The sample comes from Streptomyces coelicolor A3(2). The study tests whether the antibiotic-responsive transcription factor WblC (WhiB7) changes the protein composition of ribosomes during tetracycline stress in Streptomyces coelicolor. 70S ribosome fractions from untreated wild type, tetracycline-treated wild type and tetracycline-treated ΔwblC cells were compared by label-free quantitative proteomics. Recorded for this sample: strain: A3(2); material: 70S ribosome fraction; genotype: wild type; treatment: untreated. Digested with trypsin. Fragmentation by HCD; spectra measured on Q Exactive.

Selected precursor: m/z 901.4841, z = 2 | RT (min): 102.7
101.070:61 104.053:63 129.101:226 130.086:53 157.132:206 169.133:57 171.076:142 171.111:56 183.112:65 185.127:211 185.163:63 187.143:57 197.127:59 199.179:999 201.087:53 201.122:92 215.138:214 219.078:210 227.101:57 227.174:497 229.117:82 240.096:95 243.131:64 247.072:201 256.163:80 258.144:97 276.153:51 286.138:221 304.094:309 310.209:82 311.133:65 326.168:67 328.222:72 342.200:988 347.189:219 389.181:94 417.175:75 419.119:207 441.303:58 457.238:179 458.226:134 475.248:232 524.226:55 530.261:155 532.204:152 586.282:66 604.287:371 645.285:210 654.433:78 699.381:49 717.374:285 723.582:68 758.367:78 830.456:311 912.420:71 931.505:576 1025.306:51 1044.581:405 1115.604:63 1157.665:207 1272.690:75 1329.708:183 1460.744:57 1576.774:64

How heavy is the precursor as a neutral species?
With 1.00728 as the proton mass, (m/z − 1.00728) × 2 = 1800.954 Da.

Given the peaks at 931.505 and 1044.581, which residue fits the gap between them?
The two peaks differ by 113.076; this matches leucine or isoleucine (L/I), residue mass 113.084.

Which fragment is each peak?
276.15 (y2 +EK) | 347.19 (y3 +A) | 475.25 (y4 +Q) | 604.29 (y5 +E) | 717.37 (y6 +I) | 830.46 (y7 +L) | 931.51 (y8 +T) | 1044.58 (y9 +L) | 1157.67 (y10 +L) | 1272.69 (y11 +D) | 1329.71 (y12 +G) | 1460.74 (y13 +M) | 227.17 (b2 +IL) | 342.20 (b3 +D) | 530.26 (b5 +MG) | 645.29 (b6 +D) | 758.37 (b7 +L) | 129.10 (y1-H2O) | 130.09 (y1-NH3) | 258.14 (y2-H2O) | 457.24 (y4-H2O) | 458.23 (y4-NH3) | 586.28 (y5-H2O) | 199.18 (a2) | 187.14 (LT-CO internal) | 197.13 (LT-H2O internal) | 201.09 (AE internal) | 201.12 (LD-CO internal) | 215.14 (LT internal) | 219.08 (DM-CO internal) | 229.12 (LD internal) | 243.13 (IE internal) | 247.07 (DM internal) | 286.14 (GDL internal) | 304.09 (DMG internal) | 310.21 (LLT-H2O internal) | 328.22 (LLT internal) | 417.18 (LDMG internal) | 419.12 (DMGD internal) | 441.30 (LLTL internal) | 101.07 (Imm-Q) | 104.05 (Imm-M)

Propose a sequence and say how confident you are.
ILDMGDLLTLIEQAEK (99%)

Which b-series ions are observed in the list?
b2, b3, b5, b6 and b7.

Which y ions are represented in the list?
y2, y3, y4, y5, y6, y7, y8, y9, y10, y11, y12 and y13.

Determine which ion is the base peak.
The peak at m/z 199.179 is assigned to a2, which represents the first 2 residues (IL), charge 1+, minus CO.

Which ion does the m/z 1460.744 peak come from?
m/z 1460.744 corresponds to y13, i.e. the last 13 residues (MGDLLTLIEQAEK), charge 1+.